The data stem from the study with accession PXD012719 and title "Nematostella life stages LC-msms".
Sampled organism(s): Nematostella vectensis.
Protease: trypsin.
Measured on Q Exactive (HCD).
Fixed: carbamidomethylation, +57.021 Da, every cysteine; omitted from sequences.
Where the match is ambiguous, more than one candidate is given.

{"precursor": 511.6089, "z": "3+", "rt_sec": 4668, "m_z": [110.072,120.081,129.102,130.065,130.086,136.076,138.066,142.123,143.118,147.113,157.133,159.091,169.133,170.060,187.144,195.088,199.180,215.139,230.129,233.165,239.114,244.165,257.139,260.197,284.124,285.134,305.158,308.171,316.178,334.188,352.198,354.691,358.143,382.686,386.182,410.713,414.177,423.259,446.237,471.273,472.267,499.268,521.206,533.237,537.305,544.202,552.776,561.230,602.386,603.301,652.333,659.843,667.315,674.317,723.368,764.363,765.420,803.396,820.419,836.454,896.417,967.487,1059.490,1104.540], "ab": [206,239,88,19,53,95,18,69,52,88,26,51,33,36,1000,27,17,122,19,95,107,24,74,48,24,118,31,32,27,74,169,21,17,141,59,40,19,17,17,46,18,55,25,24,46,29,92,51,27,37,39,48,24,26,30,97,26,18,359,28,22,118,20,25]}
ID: TIITHFPADNYIK
Reliability: 0.99
Other candidates: n/a
Modifications: none | Precursor error: +0.9 ppm | Share of listed intensity explained: 75% | Cleavages seen: 11 of 12 | Protein: phosphoenolpyruvate carboxykinase (GTP) (NEMVEDRAFT_v1g103590, A7S418) | Location: 213-225 | Observed mass: 1531.805 Da | Residues whose order the peaks leave open: T1-I2
Fragment matches: y1 +K = 147.113 | y2 +I = 260.197 | y3 +Y = 423.259 | y4 +N = 537.305 | y5 +D = 652.333 | y6 +A = 723.368 | y7 +P = 820.419 | y7 2+ = 410.713 | y8 +F = 967.487 | y9 +H = 1104.540 | y9 2+ = 552.776 | y10 2+ +T = 603.301 | y11 2+ +I = 659.843 | b2 +TI = 215.139 | y1-H2O = 129.102 | y1-NH3 = 130.086 | y7-NH3 = 803.396 | a2 = 187.144 | TH internal = 239.114 | HF-CO internal = 257.139 | PAD internal = 284.124 | HF internal = 285.134 | ITH-H2O internal = 334.188 | ITH internal = 352.198 | THF internal = 386.182 | ITHF internal = 499.268 | PADNY internal = 561.230 | PADNYI internal = 674.317 | immonium H = 110.072 | immonium F = 120.081 | immonium Y = 136.076